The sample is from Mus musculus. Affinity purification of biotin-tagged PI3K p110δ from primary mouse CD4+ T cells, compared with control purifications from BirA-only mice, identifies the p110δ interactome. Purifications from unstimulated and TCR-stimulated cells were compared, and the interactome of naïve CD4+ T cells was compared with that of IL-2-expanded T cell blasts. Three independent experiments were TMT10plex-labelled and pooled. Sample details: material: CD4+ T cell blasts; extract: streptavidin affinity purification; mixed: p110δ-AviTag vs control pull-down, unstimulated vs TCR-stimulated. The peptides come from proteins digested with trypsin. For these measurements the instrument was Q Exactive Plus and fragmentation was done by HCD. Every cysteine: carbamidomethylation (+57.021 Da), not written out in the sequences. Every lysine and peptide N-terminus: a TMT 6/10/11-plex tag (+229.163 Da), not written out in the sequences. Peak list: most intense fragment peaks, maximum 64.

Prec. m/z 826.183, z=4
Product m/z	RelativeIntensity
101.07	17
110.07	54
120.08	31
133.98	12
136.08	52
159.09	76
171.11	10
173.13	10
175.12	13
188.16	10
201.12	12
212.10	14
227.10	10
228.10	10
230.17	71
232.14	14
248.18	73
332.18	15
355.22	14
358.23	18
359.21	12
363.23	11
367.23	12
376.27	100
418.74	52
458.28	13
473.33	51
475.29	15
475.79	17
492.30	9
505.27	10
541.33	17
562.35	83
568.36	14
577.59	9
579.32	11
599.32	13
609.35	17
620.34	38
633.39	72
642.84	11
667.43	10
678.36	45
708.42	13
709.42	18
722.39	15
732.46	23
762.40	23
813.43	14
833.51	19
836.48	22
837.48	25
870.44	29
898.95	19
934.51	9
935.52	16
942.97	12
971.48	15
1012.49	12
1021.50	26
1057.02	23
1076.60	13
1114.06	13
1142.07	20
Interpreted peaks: [(376.27, "y1+"), (562.35, "y2+"), (633.39, "y3+"), (732.46, "y4+"), (833.51, "y5+"), (1076.60, "y7+"), (492.30, "b2+"), (599.32, "b8++"), (642.84, "b9++"), (678.36, "b10++"), (762.40, "b12++"), (870.44, "b14++"), (898.95, "b15++"), (1021.50, "b18++"), (1057.02, "b19++"), (1142.07, "b21++"), (1012.49, "b18-H2O++"), (171.11, "internal LG"), (173.13, "internal TV-CO"), (201.12, "internal TV"), (136.08, "imm(Y)"), (159.09, "imm(W)"), (230.17, "cleaved tag")]
Proposed peptide: YVLTGRYDSAPATDGSGTALGWTVAWK
Confidence: high, 99%
Formula: C145[13C]8H231N35[15N]2O44 | Share of listed intensity explained: 49% | Cleavages seen: 16 of 26 | Residues the ladder does not order: Y1-V2, L3-D8, P11-A12, T13-D14, S16-T18